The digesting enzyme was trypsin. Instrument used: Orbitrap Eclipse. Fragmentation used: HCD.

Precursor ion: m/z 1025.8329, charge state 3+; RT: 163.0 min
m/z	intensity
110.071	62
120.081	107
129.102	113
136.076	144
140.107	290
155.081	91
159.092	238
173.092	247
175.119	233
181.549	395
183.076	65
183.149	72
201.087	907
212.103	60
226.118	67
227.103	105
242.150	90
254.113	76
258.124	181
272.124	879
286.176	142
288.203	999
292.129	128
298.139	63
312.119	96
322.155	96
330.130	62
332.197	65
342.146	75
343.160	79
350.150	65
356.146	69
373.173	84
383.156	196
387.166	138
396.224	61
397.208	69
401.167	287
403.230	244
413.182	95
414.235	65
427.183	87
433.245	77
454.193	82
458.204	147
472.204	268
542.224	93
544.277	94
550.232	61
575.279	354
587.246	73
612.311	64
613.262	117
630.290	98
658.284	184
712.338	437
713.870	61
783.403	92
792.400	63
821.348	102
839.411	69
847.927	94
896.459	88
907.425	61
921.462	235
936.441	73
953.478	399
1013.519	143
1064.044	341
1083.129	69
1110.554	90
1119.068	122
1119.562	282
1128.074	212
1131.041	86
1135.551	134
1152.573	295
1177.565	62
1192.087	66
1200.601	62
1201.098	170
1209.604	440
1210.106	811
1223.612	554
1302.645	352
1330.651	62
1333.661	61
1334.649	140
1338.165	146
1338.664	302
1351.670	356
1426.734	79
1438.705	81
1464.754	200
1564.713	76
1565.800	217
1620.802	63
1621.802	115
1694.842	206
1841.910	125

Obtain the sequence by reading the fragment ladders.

Given a precursor m/z of 1025.8329 and a charge of 3+, the neutral mass equals 3074.477 Da.

Take water plus a proton (19.018) as the start and read the y series from the C-terminus:
y1 175.119: +156.101 = R
y2 288.203: +113.084 = L/I
y3 403.230: +115.027 = D
y5 575.279: +172.049 = a gap, perhaps D + G
y6 712.338: +137.059 = H
y(n) 896.459: +184.121 = a gap, perhaps A + L/I
y(n) 953.478: +57.019 = G
y(n) 1152.573: +199.095 = a gap, perhaps A + Q
y(n) 1223.612: +71.039 = A
y(n) 1351.670: +128.058 = Q
y(n) 1464.754: +113.084 = L/I
y(n) 1565.800: +101.046 = T
y(n) 1694.842: +129.042 = E
y(n) 1841.910: +147.068 = F
Beyond the last y ion, up to the whole peptide (MH+): 1233.57 = a stretch that the mass alone does not identify

Stepping through the b ions from the N-terminus, beginning from a proton (1.007):
b2 201.087: +200.080 = a gap, perhaps A + E
b3 272.124: +71.037 = A
b4 401.167: +129.043 = E
b5 472.204: +71.037 = A
b6 658.284: +186.080 = W
b7 821.348: +163.064 = Y

Across the two ladders, b 821.348 to the complement of y 1841.910: 413.23 = a stretch that the mass alone does not identify

From these steps alone: [gap 200.080]AEAWY[gap 413.23]FETLQA[gap 199.095]G[gap 184.121]H[gap 172.049]DLR. Leu and Ile weigh the same, so both are written L.

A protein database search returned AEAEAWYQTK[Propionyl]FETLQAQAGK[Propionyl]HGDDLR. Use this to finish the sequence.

AE weighs 200.080, for the gap of 200.080.
QTK[Propionyl] weighs 413.227, for the gap of 413.23.
QA weighs 199.096, for the gap of 199.095.
K[Propionyl] weighs 184.121, for the gap of 184.121.
GD weighs 172.048, for the gap of 172.049.
Total: 3074.473 Da calculated, 3074.477 Da from the precursor.

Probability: 0.90
Ion assignments:
* 110.071 = Imm-H
* 120.081 = Imm-F
* 136.076 = Imm-Y
* 159.092 = Imm-W
* 173.092 = a2
* 175.119 = y1
* 183.076 = b2-H2O
* 201.087 = b2
* 242.150 = LQ internal
* 254.113 = b3-H2O
* 258.124 = AW internal
* 272.124 = b3
* 286.176 = TK[Propionyl] internal
* 288.203 = y2
* 292.129 = YQ internal
* 312.119 = EAE-H2O internal
* 322.155 = WY-CO internal
* 330.130 = EAE internal
* 332.197 = K[Propionyl]F internal
* 350.150 = WY internal
* 373.173 = a4
* 383.156 = b4-H2O
* 387.166 = EAW internal
* 396.224 = QTK[Propionyl]-H2O internal
* 401.167 = b4
* 403.230 = y3
* 414.235 = QTK[Propionyl] internal
* 433.245 = TK[Propionyl]F internal
* 454.193 = b5-H2O
* 458.204 = AEAW internal
* 472.204 = b5
* 550.232 = EAWY internal
* 575.279 = y5
* 612.311 = y11 2+
* 630.290 = a6
* 658.284 = b6
* 712.338 = y6
* 783.403 = y14 2+
* 821.348 = b7
* 839.411 = y15-NH3 2+
* 847.927 = y15 2+
* 896.459 = y7
* 921.462 = y16 2+
* 953.478 = y8
* 1013.519 = y17 2+
* 1064.044 = y18 2+
* 1119.068 = y19-H2O 2+
* 1119.562 = y19-NH3 2+
* 1128.074 = y19 2+
* 1135.551 = y10-NH3
* 1152.573 = y10
* 1200.601 = y20-H2O 2+
* 1201.098 = y20-NH3 2+
* 1209.604 = y20 2+
* 1210.106 = y20 2+ M+1
* 1223.612 = y11
* 1302.645 = y21 2+
* 1333.661 = y12-H2O
* 1334.649 = y12-NH3
* 1338.165 = y22 2+
* 1338.664 = y22 2+ M+1
* 1351.670 = y12
* 1464.754 = y13
* 1565.800 = y14
* 1694.842 = y15
* 1841.910 = y16